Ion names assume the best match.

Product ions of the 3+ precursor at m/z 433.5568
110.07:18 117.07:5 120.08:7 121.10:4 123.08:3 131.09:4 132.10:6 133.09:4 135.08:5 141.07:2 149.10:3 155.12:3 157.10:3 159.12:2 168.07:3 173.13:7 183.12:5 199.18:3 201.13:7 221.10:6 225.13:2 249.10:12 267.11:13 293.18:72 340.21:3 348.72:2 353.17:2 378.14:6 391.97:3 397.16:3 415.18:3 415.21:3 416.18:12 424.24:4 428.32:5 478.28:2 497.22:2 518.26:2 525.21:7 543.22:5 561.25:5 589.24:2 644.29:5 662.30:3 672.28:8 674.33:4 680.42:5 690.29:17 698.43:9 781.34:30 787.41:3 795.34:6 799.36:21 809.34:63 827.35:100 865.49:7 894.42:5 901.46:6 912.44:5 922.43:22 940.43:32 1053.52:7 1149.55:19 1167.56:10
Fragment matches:
- y1 +L, 132.10
- b2 +EH, 267.11
- b4 +EF, 543.22
- b5 +F, 690.29
- b6 +H, 827.35
- b7 +I, 940.43
- b8 +L, 1053.52
- b9 +N, 1167.56
- b2-H2O, 249.10
- b3-H2O, 378.14
- b4-H2O, 525.21
- b5-H2O, 672.28
- b6-H2O, 809.34
- b7-H2O, 922.43
- b8-H2O^2, 518.26
- b9-H2O, 1149.55
- a5, 662.30
- a6, 799.36
- a7, 912.44
- internal HILN, 478.28
- internal HEFF, 561.25
- imm(H), 110.07
- imm(F), 120.08
Likeliest peptide: EHEFFHILNL [99%]
PTMs: none; Formula: C62H87N15O16; Calculated monoisotopic mass: 1297.6455 Da; Precursor error: +2.3 ppm; Explained intensity: 60%; Backbone bonds with an ion: 7 of 9; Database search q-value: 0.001; Protein match: CCR4-NOT transcription complex subunit 8 (CNOT8, Q9UFF9); Organism: Homo sapiens; Precursor neutral mass: 1297.649 Da

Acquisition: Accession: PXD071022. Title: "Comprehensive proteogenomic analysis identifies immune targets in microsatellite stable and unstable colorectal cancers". The material is from Homo sapiens. Sample details: material: primary tumor tissue (colon); clinical group: colorectal adenocarcinoma; extract: HLA class I peptides (W6/32 immunoprecipitation). The samples were not digested with a protease. Analysis was carried out on Orbitrap Ascend.